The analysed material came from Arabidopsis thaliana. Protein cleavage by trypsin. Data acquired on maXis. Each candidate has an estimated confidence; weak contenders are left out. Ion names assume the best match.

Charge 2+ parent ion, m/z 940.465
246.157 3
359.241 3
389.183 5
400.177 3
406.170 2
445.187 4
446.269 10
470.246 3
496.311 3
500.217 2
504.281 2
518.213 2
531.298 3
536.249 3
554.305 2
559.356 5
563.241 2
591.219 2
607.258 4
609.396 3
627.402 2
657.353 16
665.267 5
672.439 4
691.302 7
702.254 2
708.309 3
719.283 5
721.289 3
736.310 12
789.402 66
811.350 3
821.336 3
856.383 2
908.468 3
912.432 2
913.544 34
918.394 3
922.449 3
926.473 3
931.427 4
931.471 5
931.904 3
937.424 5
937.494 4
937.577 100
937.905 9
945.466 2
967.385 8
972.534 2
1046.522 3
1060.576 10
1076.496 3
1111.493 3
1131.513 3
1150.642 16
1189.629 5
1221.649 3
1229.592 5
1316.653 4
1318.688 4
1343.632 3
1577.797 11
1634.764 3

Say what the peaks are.
246.157 → y2 +AR
359.241 → y3 +I
446.269 → y4 +S
559.356 → y5 +L
672.439 → y6 +L
913.544 → y9 +PGS
1060.576 → y10 +M(+15.99)
1189.629 → y11 +E
1577.797 → y14 +PYQ
789.402 → y14^2+
400.177 → b4
563.241 → b5 +Y
691.302 → b6 +Q
967.385 → b8 +EM(+15.99)
1634.764 → b15
908.468 → precursor-64^2+
931.471 → precursor-18^2+
389.183 → QPY internal

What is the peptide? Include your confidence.
SSQPYQEM(+15.99)PGSLLSIAR
Posterior probability: 0.99

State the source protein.
Midasin (MDN1, A0A1P8AUY4), residues 3104 to 3120 (not unique: other genes encoding it, 4).

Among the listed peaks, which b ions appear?
b4, b5, b6, b8 and b15.

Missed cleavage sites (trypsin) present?
Missed sites: 0.